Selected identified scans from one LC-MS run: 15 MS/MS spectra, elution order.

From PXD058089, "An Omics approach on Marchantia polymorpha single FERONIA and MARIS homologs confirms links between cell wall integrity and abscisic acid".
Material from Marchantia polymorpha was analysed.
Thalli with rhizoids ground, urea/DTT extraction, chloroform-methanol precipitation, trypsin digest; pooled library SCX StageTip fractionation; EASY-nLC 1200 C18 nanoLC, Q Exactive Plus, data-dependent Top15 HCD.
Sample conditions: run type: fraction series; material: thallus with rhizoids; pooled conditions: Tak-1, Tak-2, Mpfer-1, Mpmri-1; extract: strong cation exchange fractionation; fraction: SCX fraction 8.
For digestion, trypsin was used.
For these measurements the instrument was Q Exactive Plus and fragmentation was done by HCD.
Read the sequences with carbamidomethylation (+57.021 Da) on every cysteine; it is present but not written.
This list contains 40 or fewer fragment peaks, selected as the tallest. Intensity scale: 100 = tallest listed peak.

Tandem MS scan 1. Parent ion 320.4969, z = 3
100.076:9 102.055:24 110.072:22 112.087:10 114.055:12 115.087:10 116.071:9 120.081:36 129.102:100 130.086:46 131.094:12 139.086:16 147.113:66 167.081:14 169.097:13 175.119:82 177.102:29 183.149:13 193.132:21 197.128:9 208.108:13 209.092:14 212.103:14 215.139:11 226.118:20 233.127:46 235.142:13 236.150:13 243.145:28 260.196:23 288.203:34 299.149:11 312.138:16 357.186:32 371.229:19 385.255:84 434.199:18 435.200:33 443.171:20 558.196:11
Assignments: 175.119 y1 +R; 288.203 y2 +I; 385.255 y3 +P; 193.132 y3(2+); 299.149 y5-17(2+); 169.097 b2-17; 443.171 b4-17; 558.196 b5-17; 112.087 immonium R-17
Top hit: KGCNDPIR, probability 0.90
Intensity explained: 28%
Bonds covered: 3 of 7
Observed mass: 958.469 Da
Order not fixed by the main ion series: K1-D5

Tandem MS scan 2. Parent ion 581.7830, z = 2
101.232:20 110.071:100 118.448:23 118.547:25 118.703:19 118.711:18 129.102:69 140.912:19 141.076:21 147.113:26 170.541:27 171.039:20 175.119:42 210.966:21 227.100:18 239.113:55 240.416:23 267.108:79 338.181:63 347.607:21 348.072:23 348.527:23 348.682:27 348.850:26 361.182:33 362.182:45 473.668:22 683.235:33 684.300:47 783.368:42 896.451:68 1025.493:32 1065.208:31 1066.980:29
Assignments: 175.119 y1 +R; 361.182 y3 +EG; 684.300 y6 +AHD; 783.368 y7 +V; 896.451 y8 +I; 1025.493 y9 +E; 267.108 b2 +HE; 362.182 b3-18; 239.113 a2; 110.071 immonium H
Top hit: HEIVAHDEGR, probability 0.99
Intensity explained: 46%
Bonds covered: 6 of 9
Observed mass: 1161.551 Da
Order not fixed by the main ion series: A5-D7, E8-G9

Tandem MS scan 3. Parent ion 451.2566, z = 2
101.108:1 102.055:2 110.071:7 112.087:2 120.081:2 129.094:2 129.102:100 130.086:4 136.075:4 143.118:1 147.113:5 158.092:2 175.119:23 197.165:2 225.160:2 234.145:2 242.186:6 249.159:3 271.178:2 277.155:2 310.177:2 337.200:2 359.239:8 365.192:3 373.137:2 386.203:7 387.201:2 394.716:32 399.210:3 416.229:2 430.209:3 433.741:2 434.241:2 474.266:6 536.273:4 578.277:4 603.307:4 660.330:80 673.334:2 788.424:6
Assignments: 175.119 y1 +R; 359.239 y3 +AI; 474.266 y4 +D; 603.307 y5 +E; 660.330 y6 +G; 788.424 y7 +K; 394.716 y7(2+); 242.186 b2 +LK; 158.092 y1-17; 271.178 y2-17; 386.203 y7-17(2+); 225.160 b2-17; 373.137 internal-GEDA; 101.108 immonium K; 102.055 immonium E; 112.087 immonium R-17
Top hit: LKGEDAIR, probability 0.90
Intensity explained: 53%
Bonds covered: 6 of 7
Observed mass: 900.499 Da
Order not fixed by the main ion series: A6-I7

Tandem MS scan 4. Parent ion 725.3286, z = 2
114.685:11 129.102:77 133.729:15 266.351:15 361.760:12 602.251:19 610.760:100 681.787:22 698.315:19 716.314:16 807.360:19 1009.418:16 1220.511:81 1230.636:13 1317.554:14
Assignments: 807.360 y6; 1009.418 y8 +SD; 1220.511 y10 +PN; 610.760 y10(2+); 602.251 y10-17(2+); 716.314 precursor-18(2+)
Top hit: KTPNSDSWMNNR, probability 0.90
Intensity explained: 56%
Bonds covered: 3 of 11
Observed mass: 1448.643 Da
Order not fixed by the main ion series: K1-T2, P3-N4, S5-D6, S7-R12

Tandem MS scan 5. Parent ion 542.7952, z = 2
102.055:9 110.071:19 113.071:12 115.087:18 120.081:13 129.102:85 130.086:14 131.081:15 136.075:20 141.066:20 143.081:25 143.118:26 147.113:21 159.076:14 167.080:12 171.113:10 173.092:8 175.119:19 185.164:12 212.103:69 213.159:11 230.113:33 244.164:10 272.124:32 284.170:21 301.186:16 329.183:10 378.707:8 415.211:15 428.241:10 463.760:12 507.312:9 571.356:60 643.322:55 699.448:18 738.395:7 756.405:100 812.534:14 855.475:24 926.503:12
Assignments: 147.113 y1 +K; 284.170 y2 +H; 415.211 y3 +M; 643.322 y5 +VE; 756.405 y6 +L; 378.707 y6(2+); 855.475 y7 +V; 428.241 y7(2+); 926.503 y8 +A; 463.760 y8(2+); 159.076 b2 +GT; 230.113 b3 +A; 329.183 b4 +V; 129.102 y1-18; 130.086 y1-17; 738.395 y6-18; 141.066 b2-18; 212.103 b3-18; 131.081 a2; 301.186 a4; 143.118 internal-AV-28; 171.113 internal-AV; 173.092 internal-TA; 185.164 internal-VL-28; 213.159 internal-VL; 102.055 immonium E; 110.071 immonium H
Top hit: GTAVLVEMHK, probability 0.99
Intensity explained: 71%
Bonds covered: 7 of 9
Observed mass: 1083.576 Da
Order not fixed by the main ion series: G1-T2, V6-E7

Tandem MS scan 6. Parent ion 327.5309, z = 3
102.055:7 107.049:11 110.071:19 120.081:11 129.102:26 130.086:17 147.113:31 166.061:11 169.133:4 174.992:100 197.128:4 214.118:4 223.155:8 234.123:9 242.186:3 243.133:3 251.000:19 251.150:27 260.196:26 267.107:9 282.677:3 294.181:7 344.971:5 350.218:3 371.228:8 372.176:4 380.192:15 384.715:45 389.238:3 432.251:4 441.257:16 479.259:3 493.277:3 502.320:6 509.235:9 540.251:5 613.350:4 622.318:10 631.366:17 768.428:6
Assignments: 147.113 y1 +K; 260.196 y2 +L; 389.238 y3 +E; 502.320 y4 +I; 631.366 y5 +E; 768.428 y6 +H; 384.715 y6(2+); 441.257 y7(2+) +L; 350.218 b3 +VLH; 479.259 b4 +E; 129.102 y1-18; 130.086 y1-17; 242.186 y2-18; 371.228 y3-18; 613.350 y5-18; 432.251 y7-18(2+); 372.176 internal-EIE; 380.192 internal-LHE; 493.277 internal-LHEI; 509.235 internal-HEIE; 102.055 immonium E; 110.071 immonium H
Top hit: VLHEIELK, probability 0.99
Intensity explained: 52%
Bonds covered: 7 of 7
Observed mass: 979.571 Da
Order not fixed by the main ion series: none

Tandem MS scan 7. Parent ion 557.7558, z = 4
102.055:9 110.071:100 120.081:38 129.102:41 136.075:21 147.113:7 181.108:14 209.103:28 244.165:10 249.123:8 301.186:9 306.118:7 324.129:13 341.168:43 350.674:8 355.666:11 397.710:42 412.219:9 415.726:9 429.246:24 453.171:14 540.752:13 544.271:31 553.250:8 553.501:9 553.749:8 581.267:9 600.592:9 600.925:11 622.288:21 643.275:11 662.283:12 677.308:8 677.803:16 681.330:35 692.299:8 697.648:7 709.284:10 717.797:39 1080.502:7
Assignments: 147.113 y1 +K; 244.165 y2 +P; 301.186 y3 +G; 429.246 y4 +Q; 544.271 y5 +D; 681.330 y6 +H; 341.168 y6(2+); 397.710 y7(2+) +L; 1080.502 y10 +GND; 540.752 y10(2+); 622.288 y11(2+) +Y; 697.648 y18(3+); 209.103 b2 +HA; 324.129 b3 +D; 453.171 b4 +E; 581.267 b5 +K; 717.797 b12(2+); 600.592 b15(3+) +LHD; 643.275 b16(3+) +Q; 662.283 b17(3+) +G; 129.102 y1-18; 412.219 y4-17; 677.308 y12-18(2+); 677.803 y12-17(2+); 306.118 b3-18; 355.666 b6-18(2+); 709.284 b12-17(2+); 181.108 a2; 553.250 precursor-18(4+); 553.501 precursor-17(4+); 102.055 immonium E; 110.071 immonium H; 120.081 immonium F; 136.075 immonium Y; 553.749 precursor-17(4+) M+1; 600.925 b15(3+) M+1
Top hit: HADEKFEQYGNDLHDQGPK, probability 0.99
Intensity explained: 96%
Bonds covered: 14 of 18
Observed mass: 2226.994 Da
Order not fixed by the main ion series: F6-Q8, G10-D12

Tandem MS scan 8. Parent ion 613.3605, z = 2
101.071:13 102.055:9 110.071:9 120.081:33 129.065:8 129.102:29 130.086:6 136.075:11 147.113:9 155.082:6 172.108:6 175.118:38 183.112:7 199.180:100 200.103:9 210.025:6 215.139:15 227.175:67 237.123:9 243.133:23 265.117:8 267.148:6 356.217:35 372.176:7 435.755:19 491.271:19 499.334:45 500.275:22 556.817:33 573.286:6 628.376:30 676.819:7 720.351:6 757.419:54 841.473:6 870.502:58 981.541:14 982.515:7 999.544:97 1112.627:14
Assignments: 175.118 y1 +R; 499.334 y4 +PVK; 628.376 y5 +E; 757.419 y6 +E; 870.502 y7 +L; 435.755 y7(2+); 999.544 y8 +E; 500.275 y8(2+); 1112.627 y9 +L; 556.817 y9(2+); 227.175 b2 +IL; 356.217 b3 +E; 981.541 y8-18; 982.515 y8-17; 491.271 y8-18(2+); 199.180 a2; 215.139 internal-LE-28; 243.133 internal-LE; 372.176 internal-ELE; 102.055 immonium E
Top hit: ILELEEPVKR, probability 0.99
Intensity explained: 78%
Bonds covered: 7 of 9
Observed mass: 1224.706 Da
Order not fixed by the main ion series: P7-K9

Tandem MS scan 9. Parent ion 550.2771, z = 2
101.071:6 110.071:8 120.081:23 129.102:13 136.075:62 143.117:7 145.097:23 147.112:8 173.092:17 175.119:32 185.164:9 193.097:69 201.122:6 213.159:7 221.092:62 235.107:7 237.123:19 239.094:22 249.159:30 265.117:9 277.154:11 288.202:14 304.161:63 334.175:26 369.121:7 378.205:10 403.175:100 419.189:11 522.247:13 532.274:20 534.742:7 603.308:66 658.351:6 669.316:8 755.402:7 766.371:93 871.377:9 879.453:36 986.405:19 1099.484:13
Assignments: 175.119 y1 +R; 304.161 y2 +E; 419.189 y3 +D; 532.274 y4 +I; 603.308 y5 +A; 766.371 y6 +Y; 879.453 y7 +L; 221.092 b2 +GY; 334.175 b3 +L; 193.097 a2; 235.107 internal-YA; 249.159 internal-YL-28; 277.154 internal-YL; 136.075 immonium Y
Top hit: GYLYAIDER, probability 0.99
Intensity explained: 60%
Bonds covered: 7 of 8
Observed mass: 1098.540 Da
Order not fixed by the main ion series: G1-Y2

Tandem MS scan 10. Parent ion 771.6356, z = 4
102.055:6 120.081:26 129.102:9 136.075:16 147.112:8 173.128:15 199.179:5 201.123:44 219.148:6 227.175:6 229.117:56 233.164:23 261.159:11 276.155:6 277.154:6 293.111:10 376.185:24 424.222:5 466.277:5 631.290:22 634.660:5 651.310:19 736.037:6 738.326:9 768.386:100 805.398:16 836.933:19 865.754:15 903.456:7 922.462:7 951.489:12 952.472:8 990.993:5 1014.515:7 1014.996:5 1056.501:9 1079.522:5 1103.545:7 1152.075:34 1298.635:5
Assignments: 147.112 y1 +K; 276.155 y2 +E; 631.290 y5 +PEE; 922.462 y16(2+); 990.993 y17(2+) +H; 736.037 y19(3+) +PQ; 1152.075 y20(2+) +P; 768.386 y20(3+); 865.754 y22(3+) +YE; 903.456 y23(3+) +I; 952.472 y24(3+) +F; 229.117 b2 +VE; 376.185 b3 +F; 1103.545 b9; 129.102 y1-18; 201.123 a2; 199.179 internal-LL-28; 227.175 internal-LL; 233.164 internal-FI-28; 261.159 internal-FI; 277.154 internal-IY; 293.111 internal-YE; 424.222 internal-FIY; 102.055 immonium E; 120.081 immonium F; 136.075 immonium Y
Top hit: VEFIYEPPQHGSEESLLLLRDPEEEK, probability 0.90
Intensity explained: 77%
Bonds covered: 10 of 25
Observed mass: 3082.513 Da
Order not fixed by the main ion series: V1-E2, Y5-E6, P8-Q9, G11-D21, P22-E24

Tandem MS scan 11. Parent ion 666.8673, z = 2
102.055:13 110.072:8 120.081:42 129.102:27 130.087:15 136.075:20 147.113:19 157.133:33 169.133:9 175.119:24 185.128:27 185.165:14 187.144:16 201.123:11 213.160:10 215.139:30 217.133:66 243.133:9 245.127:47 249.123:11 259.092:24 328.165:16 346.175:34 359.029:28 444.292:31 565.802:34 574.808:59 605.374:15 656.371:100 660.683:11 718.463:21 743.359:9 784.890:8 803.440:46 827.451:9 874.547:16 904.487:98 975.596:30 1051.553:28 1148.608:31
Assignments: 175.119 y1 +R; 444.292 y4 +GVI; 656.371 y6 +PD; 803.440 y7 +F; 904.487 y8 +T; 1051.553 y9 +F; 1148.608 y10 +P; 574.808 y10(2+); 185.128 b2 +AL; 565.802 y10-18(2+); 157.133 a2; 185.165 internal-VI-28; 213.160 internal-VI; 217.133 internal-PF-28; 245.127 internal-PF; 249.123 internal-FT; 328.165 internal-PFT-18; 346.175 internal-PFT; 120.081 immonium F
Top hit: ALPFTFPDGVIR, probability 0.99
Intensity explained: 68%
Bonds covered: 7 of 11
Observed mass: 1331.720 Da
Order not fixed by the main ion series: A1-L2, P7-D8, G9-I11
Likely interfering peptide: EEVTGVILFIGR, charge 2, m/z 666.88; its peaks: 259.092 b2; 605.374 y5; 718.463 y6; 874.547 y8; 975.596 y9

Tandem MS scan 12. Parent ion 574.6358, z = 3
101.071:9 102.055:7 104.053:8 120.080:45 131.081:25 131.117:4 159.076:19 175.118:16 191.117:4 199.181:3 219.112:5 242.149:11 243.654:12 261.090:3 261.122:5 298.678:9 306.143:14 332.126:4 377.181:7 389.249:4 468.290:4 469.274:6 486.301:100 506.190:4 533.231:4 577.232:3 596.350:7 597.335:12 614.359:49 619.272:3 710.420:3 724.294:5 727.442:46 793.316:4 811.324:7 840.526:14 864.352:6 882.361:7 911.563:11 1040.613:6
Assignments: 175.118 y1 +R; 389.249 y3 +TI; 486.301 y4 +P; 243.654 y4(2+); 614.359 y5 +Q; 727.442 y6 +L; 840.526 y7 +L; 911.563 y8 +A; 1040.613 y9 +E; 159.076 b2 +SA; 306.143 b3 +F; 377.181 b4 +A; 811.324 b8; 882.361 b9 +A; 468.290 y4-18; 469.274 y4-17; 596.350 y5-18; 597.335 y5-17; 298.678 y5-18(2+); 710.420 y6-17; 533.231 b6-18; 793.316 b8-18; 864.352 b9-18; 131.081 a2; 191.117 internal-AF-28; 219.112 internal-AF; 242.149 internal-LQ; 261.090 internal-ME; 332.126 internal-MEA; 101.071 immonium Q; 102.055 immonium E; 104.053 immonium M; 120.080 immonium F
Top hit: SAFASSMEALLQPTIR, probability 0.99
Intensity explained: 94%
Bonds covered: 11 of 15
Observed mass: 1720.886 Da
Order not fixed by the main ion series: S1-A2, S5-M7, T14-I15

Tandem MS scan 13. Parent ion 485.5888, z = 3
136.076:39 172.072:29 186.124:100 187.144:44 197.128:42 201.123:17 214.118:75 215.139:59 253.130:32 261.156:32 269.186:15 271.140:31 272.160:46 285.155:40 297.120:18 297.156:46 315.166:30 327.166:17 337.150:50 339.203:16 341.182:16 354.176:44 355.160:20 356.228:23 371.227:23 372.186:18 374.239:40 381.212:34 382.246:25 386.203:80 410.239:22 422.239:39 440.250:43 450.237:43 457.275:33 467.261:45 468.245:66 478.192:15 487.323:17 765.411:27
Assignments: 261.156 y3 +GGK; 374.239 y4 +L; 487.323 y5 +I; 765.411 y7 +DY; 478.192 b4; 186.124 y2-18; 356.228 y4-18; 297.120 b3-18; 136.076 immonium Y
Top hit: EANYLVDYILGGK, probability 0.90
Intensity explained: 21%
Bonds covered: 5 of 12
Observed mass: 1453.745 Da
Order not fixed by the main ion series: E1-Y4, L5-V6, D7-Y8, G11-K13

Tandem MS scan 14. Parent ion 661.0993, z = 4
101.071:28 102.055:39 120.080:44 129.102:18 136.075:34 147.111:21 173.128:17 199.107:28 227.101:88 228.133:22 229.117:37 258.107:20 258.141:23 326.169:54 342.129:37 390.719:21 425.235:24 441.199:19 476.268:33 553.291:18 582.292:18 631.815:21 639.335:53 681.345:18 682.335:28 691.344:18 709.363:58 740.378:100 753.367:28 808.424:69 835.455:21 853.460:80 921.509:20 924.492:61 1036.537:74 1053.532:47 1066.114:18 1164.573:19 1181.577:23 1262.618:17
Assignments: 147.111 y1 +K; 476.268 y4 +SLE; 639.335 y5 +Y; 740.378 y6 +T; 853.460 y7 +L; 924.492 y8 +A; 1053.532 y9 +E; 1181.577 y10 +Q; 709.363 b8; 808.424 b9 +V; 921.509 b10 +L; 1036.537 b11 +D; 1262.618 b13 +PE; 631.815 b13(2+); 681.345 b14(2+) +V; 129.102 y1-18; 258.141 y2-18; 835.455 y7-18; 1164.573 y10-17; 582.292 y10-18(2+); 691.344 b8-18; 199.107 internal-PE-28; 227.101 internal-PE; 228.133 internal-VQ; 229.117 internal-LD; 258.107 internal-QE; 326.169 internal-LDP; 342.129 internal-DPE; 425.235 internal-VLDP; 553.291 internal-PEVVQ; 682.335 internal-PEVVQE; 101.071 immonium Q; 102.055 immonium E; 136.075 immonium Y
Top hit: GGSVIHSAVLDPEVVQEALTYSLEK, probability 0.99
Intensity explained: 90%
Bonds covered: 14 of 24
Observed mass: 2640.368 Da
Order not fixed by the main ion series: G1-A8, P12-E13, S22-E24

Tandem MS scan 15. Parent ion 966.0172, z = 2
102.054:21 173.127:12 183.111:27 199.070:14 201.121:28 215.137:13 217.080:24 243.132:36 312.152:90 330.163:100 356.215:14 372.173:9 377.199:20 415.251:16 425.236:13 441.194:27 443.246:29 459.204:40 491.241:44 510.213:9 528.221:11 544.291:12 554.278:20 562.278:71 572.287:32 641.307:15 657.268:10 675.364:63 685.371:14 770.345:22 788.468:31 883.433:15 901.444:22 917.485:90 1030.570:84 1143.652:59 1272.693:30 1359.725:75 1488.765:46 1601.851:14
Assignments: 377.199 y3 +TEK; 491.241 y4 +N; 562.278 y5 +A; 675.364 y6 +L; 917.485 y8 +EI; 1030.570 y9 +I; 1143.652 y10 +L; 1272.693 y11 +E; 1359.725 y12 +S; 1488.765 y13 +E; 1601.851 y14 +L; 201.121 b2 +LS; 330.163 b3 +E; 443.246 b4 +L; 572.287 b5 +E; 901.444 b8 +SEL; 183.111 b2-18; 312.152 b3-18; 425.236 b4-18; 554.278 b5-18; 641.307 b6-18; 770.345 b7-18; 883.433 b8-18; 173.127 a2; 415.251 a4; 544.291 a5; 199.070 internal-SE-18; 215.137 internal-EL-28; 217.080 internal-SE; 243.132 internal-EL; 356.215 internal-ELI; 372.173 internal-ELE; 459.204 internal-SELE; 102.054 immonium E
Top hit: LSELESELIEILANTEK, probability 0.99
Intensity explained: 92%
Bonds covered: 12 of 16
Observed mass: 1930.020 Da
Order not fixed by the main ion series: L1-S2, E10-I11, T15-K17